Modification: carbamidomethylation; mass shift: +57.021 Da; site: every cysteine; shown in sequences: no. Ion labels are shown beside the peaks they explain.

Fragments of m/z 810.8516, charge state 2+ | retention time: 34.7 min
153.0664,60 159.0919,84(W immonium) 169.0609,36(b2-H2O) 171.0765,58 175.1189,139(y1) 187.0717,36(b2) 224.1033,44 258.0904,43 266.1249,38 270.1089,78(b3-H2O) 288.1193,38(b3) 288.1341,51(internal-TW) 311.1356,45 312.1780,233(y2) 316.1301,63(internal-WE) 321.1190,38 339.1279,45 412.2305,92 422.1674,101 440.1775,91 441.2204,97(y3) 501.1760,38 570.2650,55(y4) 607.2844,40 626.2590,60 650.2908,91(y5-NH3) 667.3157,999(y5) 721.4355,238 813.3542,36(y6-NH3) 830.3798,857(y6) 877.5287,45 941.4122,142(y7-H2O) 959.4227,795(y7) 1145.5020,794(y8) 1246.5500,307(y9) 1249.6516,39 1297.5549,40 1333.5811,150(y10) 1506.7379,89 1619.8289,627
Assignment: EGTSTWEYPEEHR
Probability correct: 99%
Bond coverage: 11 of 12; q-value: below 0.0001; Residues whose order the peaks leave open: E1-G2
Likely interfering peptide: LPCNEEGVPLVHQK (2+, m/z 810.42): y3 412.23, y6 721.44, y8 877.53, y11 1249.65, y13 1506.74

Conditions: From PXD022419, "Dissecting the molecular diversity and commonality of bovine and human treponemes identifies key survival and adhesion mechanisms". Conditions of this sample: organism: Treponema phagedenis; material: cell pellet. Digest: trypsin. Acquisition instrument: Q Exactive.